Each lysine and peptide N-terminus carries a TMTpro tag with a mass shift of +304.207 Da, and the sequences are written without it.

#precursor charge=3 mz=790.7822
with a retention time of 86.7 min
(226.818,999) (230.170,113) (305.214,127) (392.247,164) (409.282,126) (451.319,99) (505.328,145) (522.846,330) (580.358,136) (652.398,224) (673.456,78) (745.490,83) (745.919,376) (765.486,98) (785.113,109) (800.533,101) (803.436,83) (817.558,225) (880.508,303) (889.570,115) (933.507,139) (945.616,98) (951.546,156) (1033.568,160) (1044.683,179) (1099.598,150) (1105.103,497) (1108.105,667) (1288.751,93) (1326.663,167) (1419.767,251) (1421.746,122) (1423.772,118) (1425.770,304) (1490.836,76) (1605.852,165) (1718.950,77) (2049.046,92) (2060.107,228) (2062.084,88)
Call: SLFLDAMEDVQPLKR
Conf.: firm, 99%
Modifications: only the fixed ones
Formula: C94[13C]14H178N22[15N]4O30S
Monoisotopic mass: 2369.3274 Da
Residues the ladder does not order: P12-R15
Ion assignments: 745.92 -> y(10)^2+, 522.85 -> y(6)^2+, 880.51 -> b(5), 817.56 -> y(4), 652.40 -> b(3), 1044.68 -> y(6), 1326.66 -> b(9), 1605.85 -> y(11), 392.25 -> b(1), 951.55 -> b(6), 505.33 -> b(2), 933.51 -> y(13)^2+, 580.36 -> y(7)^2+, 305.21 -> cleaved tag, 409.28 -> y(4)^2+, 785.11 -> precursor-17^3+, 800.53 -> y(4)-17, 945.62 -> y(5), 765.49 -> b(4), 1288.75 -> y(8), 803.44 -> y(11)^2+, 1718.95 -> y(12), 1490.84 -> y(10)

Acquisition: Enzyme: trypsin. Mass spectrometer used: Orbitrap Fusion Lumos.